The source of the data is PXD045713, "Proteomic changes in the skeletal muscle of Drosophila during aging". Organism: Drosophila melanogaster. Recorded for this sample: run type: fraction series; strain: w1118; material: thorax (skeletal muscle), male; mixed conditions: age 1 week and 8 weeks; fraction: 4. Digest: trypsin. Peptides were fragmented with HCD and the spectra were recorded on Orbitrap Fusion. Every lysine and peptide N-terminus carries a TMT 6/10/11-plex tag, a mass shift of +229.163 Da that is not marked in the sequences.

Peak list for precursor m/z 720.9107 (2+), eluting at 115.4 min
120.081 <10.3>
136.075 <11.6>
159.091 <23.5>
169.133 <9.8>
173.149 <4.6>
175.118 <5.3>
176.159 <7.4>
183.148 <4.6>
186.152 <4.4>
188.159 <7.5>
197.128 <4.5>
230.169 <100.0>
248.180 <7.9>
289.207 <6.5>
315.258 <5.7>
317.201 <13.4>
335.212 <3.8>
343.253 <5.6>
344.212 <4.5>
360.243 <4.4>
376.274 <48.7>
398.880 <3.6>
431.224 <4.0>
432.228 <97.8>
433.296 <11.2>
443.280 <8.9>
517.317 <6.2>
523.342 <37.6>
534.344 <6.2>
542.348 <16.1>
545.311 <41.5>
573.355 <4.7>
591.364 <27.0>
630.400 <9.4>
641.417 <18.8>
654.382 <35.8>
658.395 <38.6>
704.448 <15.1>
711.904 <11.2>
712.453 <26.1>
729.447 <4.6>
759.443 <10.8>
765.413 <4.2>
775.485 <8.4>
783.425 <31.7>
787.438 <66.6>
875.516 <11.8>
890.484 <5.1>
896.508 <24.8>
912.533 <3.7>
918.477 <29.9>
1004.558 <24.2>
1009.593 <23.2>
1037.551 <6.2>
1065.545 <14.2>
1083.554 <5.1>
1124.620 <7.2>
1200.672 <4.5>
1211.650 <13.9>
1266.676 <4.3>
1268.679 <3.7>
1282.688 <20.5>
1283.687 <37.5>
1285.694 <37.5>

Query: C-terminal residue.
Lysine, written K.

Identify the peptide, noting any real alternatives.
  SDLLEMFK	0.99

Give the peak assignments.
* 376.274 = y_1
* 523.342 = y_2
* 654.382 = y_3
* 783.425 = y_4
* 896.508 = y_5
* 1009.593 = y_6
* 1124.620 = y_7
* 317.201 = b_1
* 432.228 = b_2
* 545.311 = b_3
* 658.395 = b_4
* 787.438 = b_5
* 918.477 = b_6
* 1065.545 = b_7
* 765.413 = y_4-H2O
* 289.207 = a_1
* 517.317 = a_3
* 630.400 = a_4
* 759.443 = a_5
* 890.484 = a_6
* 1037.551 = a_7
* 711.904 = precursor-H2O(2+)
* 120.081 = imm F
* 230.169 = intact tag